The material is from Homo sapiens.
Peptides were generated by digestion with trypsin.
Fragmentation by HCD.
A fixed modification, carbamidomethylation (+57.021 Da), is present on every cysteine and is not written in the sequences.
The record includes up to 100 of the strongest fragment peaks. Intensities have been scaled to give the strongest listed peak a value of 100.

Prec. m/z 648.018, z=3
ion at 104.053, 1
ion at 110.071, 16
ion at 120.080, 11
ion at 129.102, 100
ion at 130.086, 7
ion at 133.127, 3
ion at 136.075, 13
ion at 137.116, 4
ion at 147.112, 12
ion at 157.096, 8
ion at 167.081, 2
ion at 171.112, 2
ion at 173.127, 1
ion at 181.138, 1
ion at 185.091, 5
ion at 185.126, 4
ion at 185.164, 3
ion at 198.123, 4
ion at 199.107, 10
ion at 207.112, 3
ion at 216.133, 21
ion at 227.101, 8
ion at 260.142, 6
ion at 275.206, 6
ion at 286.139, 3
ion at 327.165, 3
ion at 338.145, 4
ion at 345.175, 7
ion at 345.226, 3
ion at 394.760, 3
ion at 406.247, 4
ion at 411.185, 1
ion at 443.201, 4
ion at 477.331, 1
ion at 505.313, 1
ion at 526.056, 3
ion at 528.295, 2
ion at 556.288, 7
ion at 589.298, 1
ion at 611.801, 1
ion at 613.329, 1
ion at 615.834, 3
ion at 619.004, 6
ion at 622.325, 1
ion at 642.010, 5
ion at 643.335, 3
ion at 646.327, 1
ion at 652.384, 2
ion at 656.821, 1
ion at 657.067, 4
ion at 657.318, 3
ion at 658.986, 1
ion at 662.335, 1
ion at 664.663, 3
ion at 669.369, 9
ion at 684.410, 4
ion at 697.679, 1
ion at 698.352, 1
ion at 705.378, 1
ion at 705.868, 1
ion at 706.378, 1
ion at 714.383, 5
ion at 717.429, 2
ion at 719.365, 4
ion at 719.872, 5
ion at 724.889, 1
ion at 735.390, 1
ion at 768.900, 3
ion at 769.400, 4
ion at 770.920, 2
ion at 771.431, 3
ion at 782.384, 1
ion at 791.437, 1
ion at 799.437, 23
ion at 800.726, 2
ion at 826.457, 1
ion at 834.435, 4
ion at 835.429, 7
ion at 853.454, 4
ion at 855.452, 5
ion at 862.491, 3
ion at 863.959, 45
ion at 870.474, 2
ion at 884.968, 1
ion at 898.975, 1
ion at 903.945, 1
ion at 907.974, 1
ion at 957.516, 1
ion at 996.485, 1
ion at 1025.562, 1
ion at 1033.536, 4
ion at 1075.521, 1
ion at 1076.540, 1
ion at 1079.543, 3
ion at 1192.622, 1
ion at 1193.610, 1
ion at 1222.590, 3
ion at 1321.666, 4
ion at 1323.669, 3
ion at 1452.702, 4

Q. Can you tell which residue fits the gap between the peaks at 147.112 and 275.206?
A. The spacing of 128.094 matches lysine (K), whose residue mass is 128.095.

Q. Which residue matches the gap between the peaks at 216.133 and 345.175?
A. Here the gap is 129.042, a match for glutamate (E) with its residue mass of 129.043.

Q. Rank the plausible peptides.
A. SKEGLTERFELFVMKK
Confidence in the match: firm, 99%

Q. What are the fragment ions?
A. y1 = 147.112 | y2 = 275.206 | y3 = 406.247 | y4 = 505.313 | y5 = 652.384 | y11++ = 714.383 | y12++ = 770.920 | y13++ = 799.437 | y14++ = 863.959 | y15+++ = 619.004 | b2 = 216.133 | b3 = 345.175 | b10++ = 589.298 | b12++ = 719.365 | b13++ = 768.900 | y1-H2O = 129.102 | y1-NH3 = 130.086 | y11-H2O++ = 705.378 | y11-NH3++ = 705.868 | y14-NH3++ = 855.452 | b2-H2O = 198.123 | b2-NH3 = 199.107 | b3-H2O = 327.165 | prec-H2O+++ = 642.010 | imm(M) = 104.053 | imm(F) = 120.080 | b12++ isotope = 719.872 | b13++ isotope = 769.400